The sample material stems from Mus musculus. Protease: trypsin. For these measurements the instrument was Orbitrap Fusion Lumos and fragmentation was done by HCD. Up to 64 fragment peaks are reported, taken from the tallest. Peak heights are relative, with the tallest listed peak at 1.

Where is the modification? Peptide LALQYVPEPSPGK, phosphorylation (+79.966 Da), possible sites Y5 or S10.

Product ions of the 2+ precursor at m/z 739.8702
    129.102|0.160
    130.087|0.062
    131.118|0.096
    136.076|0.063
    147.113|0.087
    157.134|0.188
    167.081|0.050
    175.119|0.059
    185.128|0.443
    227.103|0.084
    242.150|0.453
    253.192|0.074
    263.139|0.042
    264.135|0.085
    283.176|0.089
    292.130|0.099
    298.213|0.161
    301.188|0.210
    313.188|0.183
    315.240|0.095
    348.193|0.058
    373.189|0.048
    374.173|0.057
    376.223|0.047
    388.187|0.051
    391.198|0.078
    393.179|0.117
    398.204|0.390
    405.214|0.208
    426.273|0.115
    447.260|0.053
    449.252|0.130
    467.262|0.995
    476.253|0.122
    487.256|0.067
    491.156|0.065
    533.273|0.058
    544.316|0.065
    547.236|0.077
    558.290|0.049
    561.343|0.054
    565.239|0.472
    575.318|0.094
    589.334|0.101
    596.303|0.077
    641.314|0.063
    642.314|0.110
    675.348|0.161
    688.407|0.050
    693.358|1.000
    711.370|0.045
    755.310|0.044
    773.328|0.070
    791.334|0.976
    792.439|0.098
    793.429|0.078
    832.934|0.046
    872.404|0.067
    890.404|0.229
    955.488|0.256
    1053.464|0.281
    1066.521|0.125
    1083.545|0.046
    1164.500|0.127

The modified site is S10, giving LALQYVPEPS[+79.9663]PGK. With the modification on S10 there is a fit to y5 at 565.239, y7 at 791.334 and y8 at 890.404; with it on Y5 there is not.

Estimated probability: 99%
Assignments:
y1: 147.113
y3: 301.188
y5: 565.239
y7: 791.334
y8: 890.404
y9: 1053.464
b2: 185.128
b3: 298.213
b4: 426.273
b5: 589.334
b6: 688.407
y1-H2O: 129.102
y1-NH3: 130.087
y3-H2O: 283.176
y5-H3PO4: 467.262
y6-H3PO4: 596.303
y7-H3PO4: 693.358
y7-H2O: 773.328
y9-H3PO4: 955.488
y10-H3PO4: 1083.545
y10-NH3: 1164.500
a2: 157.134
a5: 561.343
PE internal: 227.103
LQ internal: 242.150
YV internal: 263.139
QY-CO internal: 264.135
QY internal: 292.130
ALQ internal: 313.188
QYV internal: 391.198
LQY internal: 405.214
ALQY internal: 476.253
PEPS[+79.9663] internal: 491.156
Imm-Y: 136.076